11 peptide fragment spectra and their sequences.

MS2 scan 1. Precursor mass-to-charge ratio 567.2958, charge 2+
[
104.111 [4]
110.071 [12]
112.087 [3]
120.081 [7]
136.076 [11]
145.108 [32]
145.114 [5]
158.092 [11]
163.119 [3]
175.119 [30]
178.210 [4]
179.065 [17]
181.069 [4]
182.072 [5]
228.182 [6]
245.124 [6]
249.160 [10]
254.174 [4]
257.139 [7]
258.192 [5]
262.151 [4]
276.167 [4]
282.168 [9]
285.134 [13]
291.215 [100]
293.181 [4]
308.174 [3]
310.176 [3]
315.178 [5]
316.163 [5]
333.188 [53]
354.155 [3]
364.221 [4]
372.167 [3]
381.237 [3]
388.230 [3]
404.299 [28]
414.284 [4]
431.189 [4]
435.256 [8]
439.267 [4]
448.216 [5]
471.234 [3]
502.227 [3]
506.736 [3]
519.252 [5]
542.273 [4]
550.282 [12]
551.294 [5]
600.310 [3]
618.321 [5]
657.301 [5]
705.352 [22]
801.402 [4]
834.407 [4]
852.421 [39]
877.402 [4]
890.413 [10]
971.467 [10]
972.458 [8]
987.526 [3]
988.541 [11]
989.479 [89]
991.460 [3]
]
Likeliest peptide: [+144.1021]-HFSVADASR (confident, 99%)
Elemental formula: C46[13C]3H76N15[15N]O15; Share of listed intensity explained: 39%; Backbone bonds with an ion: 8 of 8
Fragment annotation:
110.071  immonium H
112.087  immonium R-NH3
120.081  immonium F
145.108  tag ion
158.092  y1-NH3
175.119  y1
245.124  y2-NH3
254.174  a1
262.151  y2
282.168  b1
308.174  b4++
315.178  y3-H2O
316.163  y3-NH3
333.188  y3
431.189  y4-NH3
448.216  y4
471.234  b8-H2O++
502.227  y5-NH3
519.252  y5
600.310  y6-H2O
618.321  y6
705.352  y7
801.402  b6
834.407  y8-H2O
852.421  y8

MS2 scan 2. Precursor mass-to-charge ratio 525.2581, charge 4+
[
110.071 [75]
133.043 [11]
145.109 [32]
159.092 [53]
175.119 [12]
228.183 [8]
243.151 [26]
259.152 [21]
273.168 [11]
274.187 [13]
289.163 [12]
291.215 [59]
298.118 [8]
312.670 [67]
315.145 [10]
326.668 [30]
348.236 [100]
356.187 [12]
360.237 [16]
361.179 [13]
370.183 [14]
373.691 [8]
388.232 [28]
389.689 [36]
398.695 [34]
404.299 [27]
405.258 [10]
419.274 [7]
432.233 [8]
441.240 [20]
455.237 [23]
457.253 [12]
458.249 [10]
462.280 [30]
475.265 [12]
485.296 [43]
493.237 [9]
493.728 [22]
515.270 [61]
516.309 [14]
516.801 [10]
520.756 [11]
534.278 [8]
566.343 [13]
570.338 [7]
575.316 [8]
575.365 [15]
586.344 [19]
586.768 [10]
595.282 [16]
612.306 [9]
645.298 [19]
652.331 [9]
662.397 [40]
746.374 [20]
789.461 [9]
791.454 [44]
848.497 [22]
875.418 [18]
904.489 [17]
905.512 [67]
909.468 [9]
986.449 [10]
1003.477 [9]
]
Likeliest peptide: [+144.1021]-QQGGHSGLWQEC[+57.0215]THGK[+144.1021] (confident, 99%)
Elemental formula: C83[13C]6H136N28[15N]2O27S; Share of listed intensity explained: 58%; Backbone bonds with an ion: 14 of 15; From protein: Claudin domain-containing protein 2 (Cldnd2, Q9D9H2)
Fragment annotation:
110.071  immonium H
133.043  immonium C(cam)
145.109  tag ion
159.092  immonium W
243.151  y3++
273.168  b1
274.187  y1-NH3
291.215  y1
315.145  int. WQ
326.668  b5++
348.236  y2
361.179  b6-H2O++
370.183  b6++
373.691  y5++
389.689  b7-H2O++
398.695  b7++
455.237  b8++
458.249  b3
485.296  y3
493.237  y7-H2O++
493.728  y7-NH3++
515.270  b4
520.756  parent-H2O++++
586.344  y4
586.768  y8-NH3++
595.282  y8++
612.306  b10++
652.331  b5
746.374  y5
875.418  y6
909.468  b8
986.449  y7-NH3
1003.477  y7

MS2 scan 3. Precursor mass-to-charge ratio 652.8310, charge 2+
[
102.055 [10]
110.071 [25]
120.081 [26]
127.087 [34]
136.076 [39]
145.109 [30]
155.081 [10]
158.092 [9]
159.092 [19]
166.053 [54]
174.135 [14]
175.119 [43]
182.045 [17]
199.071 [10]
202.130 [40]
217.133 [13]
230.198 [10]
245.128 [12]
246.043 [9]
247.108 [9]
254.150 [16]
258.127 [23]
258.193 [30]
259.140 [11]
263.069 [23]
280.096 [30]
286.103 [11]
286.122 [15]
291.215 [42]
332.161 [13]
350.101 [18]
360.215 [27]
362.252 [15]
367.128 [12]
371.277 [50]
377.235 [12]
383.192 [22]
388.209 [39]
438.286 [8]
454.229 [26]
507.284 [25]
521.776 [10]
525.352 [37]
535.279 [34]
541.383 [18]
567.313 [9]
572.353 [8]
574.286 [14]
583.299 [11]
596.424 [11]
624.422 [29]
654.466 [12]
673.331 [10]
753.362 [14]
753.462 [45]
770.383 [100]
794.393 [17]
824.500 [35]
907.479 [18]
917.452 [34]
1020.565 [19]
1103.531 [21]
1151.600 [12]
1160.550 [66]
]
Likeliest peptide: [+144.1021]-GWFPFSYTR (confident, 99%)
Elemental formula: C62[13C]3H85N14[15N]O14; Share of listed intensity explained: 37%; Backbone bonds with an ion: 5 of 8; From protein: BAR/IMD domain-containing adapter protein 2 (Baiap2, Q8BKX1)
Fragment annotation:
120.081  immonium F
136.076  immonium Y
145.109  tag ion
158.092  y1-NH3
159.092  immonium W
174.135  a1
175.119  y1
202.130  b1
259.140  y2-NH3
332.161  int. PFS
360.215  a2
388.209  b2
507.284  a3
535.279  b3
673.331  y5
753.362  y6-NH3
770.383  y6
917.452  y7
1103.531  y8

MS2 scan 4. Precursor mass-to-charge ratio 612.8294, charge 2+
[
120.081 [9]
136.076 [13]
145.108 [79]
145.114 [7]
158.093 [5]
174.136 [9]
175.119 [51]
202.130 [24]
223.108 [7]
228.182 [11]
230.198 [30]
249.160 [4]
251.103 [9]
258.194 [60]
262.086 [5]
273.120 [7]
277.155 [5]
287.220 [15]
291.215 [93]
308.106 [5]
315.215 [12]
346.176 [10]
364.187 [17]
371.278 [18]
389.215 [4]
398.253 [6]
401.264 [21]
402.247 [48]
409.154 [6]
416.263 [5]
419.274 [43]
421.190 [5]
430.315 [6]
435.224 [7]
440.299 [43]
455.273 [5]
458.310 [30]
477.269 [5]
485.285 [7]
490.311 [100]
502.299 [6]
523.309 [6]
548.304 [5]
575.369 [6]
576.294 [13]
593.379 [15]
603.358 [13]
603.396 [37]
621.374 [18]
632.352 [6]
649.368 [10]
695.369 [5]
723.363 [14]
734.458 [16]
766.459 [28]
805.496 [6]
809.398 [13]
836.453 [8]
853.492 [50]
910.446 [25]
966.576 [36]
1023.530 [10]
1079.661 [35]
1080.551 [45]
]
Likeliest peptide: [+144.1021]-GITC[+57.0215]FLVDR (confident, 99%)
Elemental formula: C51[13C]3H89N14[15N]O15S; Share of listed intensity explained: 26%; Backbone bonds with an ion: 7 of 8; From protein: Short/branched chain specific acyl-CoA dehydrogenase, mitochondrial (Acadsb, Q9DBL1)
Fragment annotation:
120.081  immonium F
145.108  tag ion
158.093  y1-NH3
174.136  a1
175.119  y1
202.130  b1
273.120  y2-NH3
287.220  a2
315.215  b2
389.215  y3
398.253  b3-H2O
416.263  b3
502.299  y4
576.294  b4
649.368  y5
695.369  a5
723.363  b5
809.398  y6
836.453  b6
910.446  y7
1023.530  y8

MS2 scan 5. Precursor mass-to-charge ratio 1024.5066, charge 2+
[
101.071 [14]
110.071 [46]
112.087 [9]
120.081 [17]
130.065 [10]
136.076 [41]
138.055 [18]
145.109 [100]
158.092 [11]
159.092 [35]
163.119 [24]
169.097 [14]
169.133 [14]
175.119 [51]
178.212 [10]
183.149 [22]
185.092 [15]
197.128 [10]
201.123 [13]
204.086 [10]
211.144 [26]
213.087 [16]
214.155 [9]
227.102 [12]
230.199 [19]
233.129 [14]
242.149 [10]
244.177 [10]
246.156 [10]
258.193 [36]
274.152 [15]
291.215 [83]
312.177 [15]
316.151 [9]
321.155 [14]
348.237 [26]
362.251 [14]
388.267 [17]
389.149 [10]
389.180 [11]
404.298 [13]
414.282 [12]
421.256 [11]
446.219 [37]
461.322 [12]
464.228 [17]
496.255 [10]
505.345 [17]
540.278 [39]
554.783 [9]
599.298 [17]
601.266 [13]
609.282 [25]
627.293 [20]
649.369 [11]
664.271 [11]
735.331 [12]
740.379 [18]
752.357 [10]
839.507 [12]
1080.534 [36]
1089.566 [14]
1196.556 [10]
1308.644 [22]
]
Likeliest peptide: [+144.1021]-MTSYIIDSLQPDTTYR (fairly confident, 90%)
Elemental formula: C87[13C]3H142N21[15N]O30S; Share of listed intensity explained: 39%; Backbone bonds with an ion: 7 of 15; From protein: Fibronectin type-III domain-containing protein 3A (Fndc3a, Q8BX90)
Fragment annotation:
101.071  immonium Q
112.087  immonium R-NH3
136.076  immonium Y
145.109  tag ion
158.092  y1-NH3
175.119  y1
316.151  int. IDS
321.155  y2-NH3
446.219  b3-H2O
464.228  b3
540.278  y4
599.298  a4
609.282  b4-H2O
627.293  b4
735.331  y6-NH3
740.379  b5
752.357  y6
1080.534  y9
1308.644  y11

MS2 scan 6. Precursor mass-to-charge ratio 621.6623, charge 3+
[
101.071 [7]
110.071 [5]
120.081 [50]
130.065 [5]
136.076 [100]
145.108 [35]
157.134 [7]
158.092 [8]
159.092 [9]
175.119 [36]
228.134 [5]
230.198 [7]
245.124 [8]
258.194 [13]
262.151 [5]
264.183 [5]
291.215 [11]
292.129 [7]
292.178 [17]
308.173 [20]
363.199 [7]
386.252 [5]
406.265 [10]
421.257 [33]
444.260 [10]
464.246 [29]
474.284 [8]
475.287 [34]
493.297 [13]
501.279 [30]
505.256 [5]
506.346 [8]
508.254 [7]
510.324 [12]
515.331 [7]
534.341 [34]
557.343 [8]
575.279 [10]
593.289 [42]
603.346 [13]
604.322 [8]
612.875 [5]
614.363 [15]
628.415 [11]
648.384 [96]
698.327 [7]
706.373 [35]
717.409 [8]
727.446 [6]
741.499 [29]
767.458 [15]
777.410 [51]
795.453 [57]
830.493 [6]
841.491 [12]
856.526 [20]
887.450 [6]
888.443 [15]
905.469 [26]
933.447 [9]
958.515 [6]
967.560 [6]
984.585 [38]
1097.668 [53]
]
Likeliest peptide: [+144.1021]-YLINFYQAIETTSR (confident, 99%)
Elemental formula: C83[13C]3H131N20[15N]O25; Share of listed intensity explained: 61%; Backbone bonds with an ion: 13 of 13; From protein: Testis-specific serine/threonine-protein kinase 4 (Tssk4, Q9D411)
Fragment annotation:
101.071  immonium Q
120.081  immonium F
136.076  immonium Y
145.108  tag ion
158.092  y1-NH3
175.119  y1
228.134  int. IN
245.124  y2-NH3
262.151  y2
292.129  int. YQ
308.173  b1
363.199  y3
421.257  b2
464.246  y4
506.346  a3
534.341  b3
575.279  y5-H2O
593.289  y5
648.384  b4
706.373  y6
767.458  a5
777.410  y7
795.453  b5
887.450  y8-H2O
888.443  y8-NH3
905.469  y8
958.515  b6

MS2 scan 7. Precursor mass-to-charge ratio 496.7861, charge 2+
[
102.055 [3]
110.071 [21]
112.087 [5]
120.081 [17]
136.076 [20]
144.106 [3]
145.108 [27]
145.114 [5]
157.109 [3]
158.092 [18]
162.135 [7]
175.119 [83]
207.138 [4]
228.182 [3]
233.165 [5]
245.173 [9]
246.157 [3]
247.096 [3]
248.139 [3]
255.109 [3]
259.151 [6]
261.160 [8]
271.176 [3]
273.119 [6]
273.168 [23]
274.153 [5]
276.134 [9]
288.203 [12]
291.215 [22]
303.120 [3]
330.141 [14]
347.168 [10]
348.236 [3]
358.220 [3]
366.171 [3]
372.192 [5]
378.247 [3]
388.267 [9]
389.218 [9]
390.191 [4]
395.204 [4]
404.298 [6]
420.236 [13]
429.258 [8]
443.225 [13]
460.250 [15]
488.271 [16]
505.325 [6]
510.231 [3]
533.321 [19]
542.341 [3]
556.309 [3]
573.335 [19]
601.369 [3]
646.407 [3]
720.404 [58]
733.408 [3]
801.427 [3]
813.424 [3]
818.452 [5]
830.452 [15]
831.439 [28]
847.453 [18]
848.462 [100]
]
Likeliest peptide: [+144.1021]-QFLLGDR (confident, 99%)
Elemental formula: C42[13C]3H73N12[15N]O12; Share of listed intensity explained: 52%; Backbone bonds with an ion: 5 of 6
Fragment annotation:
112.087  immonium R-NH3
120.081  immonium F
145.108  tag ion
157.109  y1-H2O
158.092  y1-NH3
175.119  y1
233.165  int. FL-CO
245.173  a1
261.160  int. FL
273.119  y2-NH3
273.168  b1
330.141  y3-NH3
347.168  y3
420.236  b2
443.225  y4-NH3
460.250  y4
488.271  parent-NH3++
505.325  a3
533.321  b3
556.309  y5-NH3
573.335  y5
646.407  b4
720.404  y6
801.427  b6-NH3
818.452  b6

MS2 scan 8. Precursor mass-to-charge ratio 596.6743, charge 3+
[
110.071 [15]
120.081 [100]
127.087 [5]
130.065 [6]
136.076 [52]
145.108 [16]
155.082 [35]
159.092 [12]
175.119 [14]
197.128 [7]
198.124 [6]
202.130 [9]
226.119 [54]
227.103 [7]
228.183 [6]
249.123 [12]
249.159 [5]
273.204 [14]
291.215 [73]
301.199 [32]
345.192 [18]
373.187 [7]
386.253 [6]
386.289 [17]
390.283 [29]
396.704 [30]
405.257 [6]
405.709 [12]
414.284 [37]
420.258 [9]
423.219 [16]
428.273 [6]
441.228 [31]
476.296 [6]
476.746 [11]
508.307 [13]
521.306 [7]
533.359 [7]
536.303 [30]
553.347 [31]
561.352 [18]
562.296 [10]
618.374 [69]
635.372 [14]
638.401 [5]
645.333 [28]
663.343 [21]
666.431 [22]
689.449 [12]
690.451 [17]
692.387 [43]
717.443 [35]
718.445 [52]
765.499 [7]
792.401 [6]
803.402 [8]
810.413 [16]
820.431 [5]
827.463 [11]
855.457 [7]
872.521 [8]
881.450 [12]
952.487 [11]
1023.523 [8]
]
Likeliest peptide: [+144.1021]-GSTTATFAAAVLYVK[+144.1021] (confident, 99%)
Elemental formula: C77[13C]6H134N18[15N]2O23; Share of listed intensity explained: 37%; Backbone bonds with an ion: 11 of 14; From protein: Glucose-6-phosphate 1-dehydrogenase 2 (G6pd2, P97324)
Fragment annotation:
120.081  immonium F
136.076  immonium Y
145.108  tag ion
202.130  b1
273.204  y1-H2O
291.215  y1
390.283  y2
553.347  y3
562.296  b5
645.333  b6-H2O
663.343  b6
666.431  y4
765.499  y5
792.401  b7-H2O
810.413  b7
881.450  b8
952.487  b9
1023.523  b10

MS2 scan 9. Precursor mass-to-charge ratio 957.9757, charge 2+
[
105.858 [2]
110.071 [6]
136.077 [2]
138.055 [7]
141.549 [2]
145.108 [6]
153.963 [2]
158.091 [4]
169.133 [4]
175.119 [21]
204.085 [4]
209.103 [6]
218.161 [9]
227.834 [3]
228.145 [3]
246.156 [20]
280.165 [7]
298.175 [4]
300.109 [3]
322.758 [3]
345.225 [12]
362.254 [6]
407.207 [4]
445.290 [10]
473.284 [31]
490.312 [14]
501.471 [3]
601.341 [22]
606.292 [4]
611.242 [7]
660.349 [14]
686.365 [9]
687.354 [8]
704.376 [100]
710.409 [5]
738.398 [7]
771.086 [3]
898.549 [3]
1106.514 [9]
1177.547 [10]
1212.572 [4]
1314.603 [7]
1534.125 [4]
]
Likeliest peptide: [+144.1021]-TVQQHAGETDPVTTMR (confident, 99%)
Elemental formula: C76[13C]3H131N24[15N]O28S; Share of listed intensity explained: 77%; Backbone bonds with an ion: 9 of 15
Fragment annotation:
110.071  immonium H
145.108  tag ion
158.091  y1-NH3
175.119  y1
209.103  int. HA
218.161  a1
246.156  b1
280.165  int. PVT-H2O
298.175  int. PVT
345.225  b2
407.207  y3
445.290  a3
473.284  b3
601.341  b4
606.292  b10++
686.365  y6-H2O
687.354  y6-NH3
704.376  y6
710.409  a5
738.398  b5
1106.514  y10
1177.547  y11
1314.603  y12

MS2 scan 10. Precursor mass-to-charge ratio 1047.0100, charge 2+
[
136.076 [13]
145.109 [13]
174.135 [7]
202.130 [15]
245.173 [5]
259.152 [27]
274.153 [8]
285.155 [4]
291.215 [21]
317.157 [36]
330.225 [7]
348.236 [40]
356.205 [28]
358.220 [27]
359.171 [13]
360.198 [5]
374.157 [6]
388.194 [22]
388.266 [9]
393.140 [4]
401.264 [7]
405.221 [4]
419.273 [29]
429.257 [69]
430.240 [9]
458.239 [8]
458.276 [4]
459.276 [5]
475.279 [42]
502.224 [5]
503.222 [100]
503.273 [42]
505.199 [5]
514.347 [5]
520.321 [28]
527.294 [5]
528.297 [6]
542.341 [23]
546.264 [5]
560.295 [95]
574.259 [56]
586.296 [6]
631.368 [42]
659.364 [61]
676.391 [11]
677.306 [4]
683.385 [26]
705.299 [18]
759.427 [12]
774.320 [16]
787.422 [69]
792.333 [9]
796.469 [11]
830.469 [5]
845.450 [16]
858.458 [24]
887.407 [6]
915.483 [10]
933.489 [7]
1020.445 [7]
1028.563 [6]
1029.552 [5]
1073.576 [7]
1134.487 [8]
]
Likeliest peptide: [+144.1021]-GDADAMSLDGGYIYTAGK[+144.1021] (confident, 99%)
Elemental formula: C85[13C]6H141N21[15N]2O31S; Share of listed intensity explained: 42%; Backbone bonds with an ion: 15 of 17; From protein: Lactotransferrin (Ltf, P08071)
Fragment annotation:
136.076  immonium Y
145.109  tag ion
174.135  a1
202.130  b1
291.215  y1
317.157  b2
330.225  y2-H2O
348.236  y2
360.198  a3
388.194  b3
393.140  int. DGGY
401.264  y3-H2O
419.273  y3
503.222  b4
520.321  y4
546.264  a5
574.259  b5
586.296  y10-NH3++
677.306  a6
683.385  y5
705.299  b6
774.320  b7-H2O
792.333  b7
796.469  y6
887.407  b8-H2O
1020.445  b9
1073.576  y9
1134.487  b11

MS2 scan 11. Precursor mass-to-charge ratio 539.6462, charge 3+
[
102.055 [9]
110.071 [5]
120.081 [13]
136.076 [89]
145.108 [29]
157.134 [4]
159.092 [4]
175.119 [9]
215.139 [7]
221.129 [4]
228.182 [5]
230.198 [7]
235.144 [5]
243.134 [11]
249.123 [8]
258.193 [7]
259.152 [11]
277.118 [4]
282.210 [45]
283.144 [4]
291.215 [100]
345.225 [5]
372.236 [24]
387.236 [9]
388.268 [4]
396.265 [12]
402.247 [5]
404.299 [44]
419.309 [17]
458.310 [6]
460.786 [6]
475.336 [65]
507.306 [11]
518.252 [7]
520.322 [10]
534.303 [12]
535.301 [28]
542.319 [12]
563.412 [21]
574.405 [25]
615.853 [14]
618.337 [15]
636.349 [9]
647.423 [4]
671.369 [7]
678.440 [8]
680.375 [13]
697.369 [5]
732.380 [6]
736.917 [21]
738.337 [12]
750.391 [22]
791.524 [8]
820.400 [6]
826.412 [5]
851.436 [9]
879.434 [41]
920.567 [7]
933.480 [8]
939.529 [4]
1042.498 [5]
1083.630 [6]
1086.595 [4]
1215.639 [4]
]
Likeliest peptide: [+144.1021]-IEFYELDK[+144.1021]K[+144.1021] (confident, 99%)
Elemental formula: C68[13C]9H121N14[15N]3O20; Share of listed intensity explained: 50%; Backbone bonds with an ion: 8 of 8; From protein: Phosphomannomutase 2 (Pmm2, Q9Z2M7)
Fragment annotation:
102.055  immonium E
120.081  immonium F
136.076  immonium Y
145.108  tag ion
215.139  int. EL-CO
230.198  a1
243.134  int. EL
249.123  int. EF-CO
258.193  b1
277.118  int. EF
282.210  y2++
291.215  y1
387.236  b2
396.265  y4++
460.786  y5++
534.303  b3
542.319  y6++
563.412  y2
615.853  y7++
671.369  y8-H2O++
678.440  y3
680.375  y8++
697.369  b4
791.524  y4
826.412  b5
920.567  y5
1083.630  y6

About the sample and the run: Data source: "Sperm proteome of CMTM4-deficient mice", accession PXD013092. The specimen is from Mus musculus. Sample details: material: sperm; itraq mix: Cmtm4 knockout and wild type. Protein digestion was performed with trypsin. Acquired on Q Exactive.